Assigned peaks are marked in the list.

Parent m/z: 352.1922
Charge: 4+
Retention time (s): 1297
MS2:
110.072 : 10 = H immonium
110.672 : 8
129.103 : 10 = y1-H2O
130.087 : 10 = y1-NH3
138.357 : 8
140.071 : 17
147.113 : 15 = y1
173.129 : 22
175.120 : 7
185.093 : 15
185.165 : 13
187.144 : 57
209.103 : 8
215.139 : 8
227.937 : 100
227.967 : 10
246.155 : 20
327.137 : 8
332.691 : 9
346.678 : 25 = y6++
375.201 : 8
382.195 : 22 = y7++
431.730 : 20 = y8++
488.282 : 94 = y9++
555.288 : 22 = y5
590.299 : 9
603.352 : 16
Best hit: ETTVLVAHDGHVK
Assignment confidence: 99%
PTMs: none | Precursor mass error: +2.5 ppm | Intensity explained: 40% | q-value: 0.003 | Source protein: Versican core protein (Vcan, A0AAX6SQT9) | Organism: Heterocephalus glaber | Neutral mass: 1404.740 Da | Order taken from the database: E1-V4, D9-V12

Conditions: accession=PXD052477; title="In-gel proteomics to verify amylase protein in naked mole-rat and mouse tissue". Organisms in this study: Mus musculus and Heterocephalus glaber. The sample: extract: in-gel tryptic digest. Proteins were proteolysed with trypsin. Fragment spectra were generated by HCD and measured on Orbitrap Exploris 480.